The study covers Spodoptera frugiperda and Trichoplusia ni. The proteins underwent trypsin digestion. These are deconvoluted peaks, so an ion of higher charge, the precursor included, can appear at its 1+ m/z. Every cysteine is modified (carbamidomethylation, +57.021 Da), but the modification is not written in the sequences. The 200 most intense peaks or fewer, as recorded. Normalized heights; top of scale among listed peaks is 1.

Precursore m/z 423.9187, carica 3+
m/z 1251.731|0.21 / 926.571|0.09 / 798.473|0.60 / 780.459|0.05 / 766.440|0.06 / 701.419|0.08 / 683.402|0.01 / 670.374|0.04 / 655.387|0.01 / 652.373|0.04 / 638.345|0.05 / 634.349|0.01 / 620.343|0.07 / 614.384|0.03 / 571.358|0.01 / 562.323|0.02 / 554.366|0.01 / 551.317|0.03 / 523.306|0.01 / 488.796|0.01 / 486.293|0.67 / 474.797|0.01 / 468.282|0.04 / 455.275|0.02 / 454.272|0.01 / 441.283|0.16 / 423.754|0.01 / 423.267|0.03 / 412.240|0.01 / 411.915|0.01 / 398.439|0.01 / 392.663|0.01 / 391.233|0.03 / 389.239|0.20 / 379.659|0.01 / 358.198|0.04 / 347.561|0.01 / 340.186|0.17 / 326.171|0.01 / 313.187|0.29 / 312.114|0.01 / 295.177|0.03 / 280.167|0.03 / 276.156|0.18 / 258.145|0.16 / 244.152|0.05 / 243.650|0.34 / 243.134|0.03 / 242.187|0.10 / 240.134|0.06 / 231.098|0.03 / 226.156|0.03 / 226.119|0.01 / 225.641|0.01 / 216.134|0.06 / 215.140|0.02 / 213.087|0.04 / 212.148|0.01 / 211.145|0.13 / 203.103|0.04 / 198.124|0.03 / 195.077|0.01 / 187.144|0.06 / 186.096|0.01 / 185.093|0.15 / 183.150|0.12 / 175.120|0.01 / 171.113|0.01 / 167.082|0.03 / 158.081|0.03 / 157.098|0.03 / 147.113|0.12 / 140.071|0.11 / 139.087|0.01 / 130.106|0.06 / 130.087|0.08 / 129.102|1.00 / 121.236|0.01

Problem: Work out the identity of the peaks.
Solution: 129.102 y1-H2O; 130.087 y1-NH3; 130.106 y1-H2O isotope; 147.113 y1; 157.098 internal PS-CO; 167.082 internal PS-H2O; 183.150 internal PL-CO; 185.093 internal PS; 186.096 internal PS isotope; 187.144 internal TL-CO; 198.124 internal SK-H2O; 203.103 a2; 211.145 internal PL; 212.148 internal PL isotope; 213.087 b2-H2O; 215.140 internal TL; 216.134 internal SK; 226.156 internal KP; 231.098 b2; 242.187 internal LK; 243.134 internal LE; 243.650 y4++; 244.152 y4++ isotope; 258.145 y2-H2O; 276.156 y2; 295.177 internal KPS-H2O; 313.187 internal KPS; 326.171 b3-H2O; 340.186 internal PLE; 389.239 y3; 441.283 internal KPSK; 454.272 b4-H2O; 455.275 y8-NH3++; 468.282 y4-H2O; 486.293 y4; 488.796 b9-H2O++; 551.317 b5-H2O; 562.323 b10++; 614.384 y5; 638.345 b6-H2O; 683.402 y6-H2O; 701.419 y6; 766.440 b7-H2O; 780.459 y7-H2O; 798.473 y7; 926.571 y8

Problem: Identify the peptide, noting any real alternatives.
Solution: ETLKPSKPLEK, 99%

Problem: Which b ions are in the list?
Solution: b2 and b10.

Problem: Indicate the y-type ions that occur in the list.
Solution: y1, y2, y3, y4, y5, y6, y7 and y8.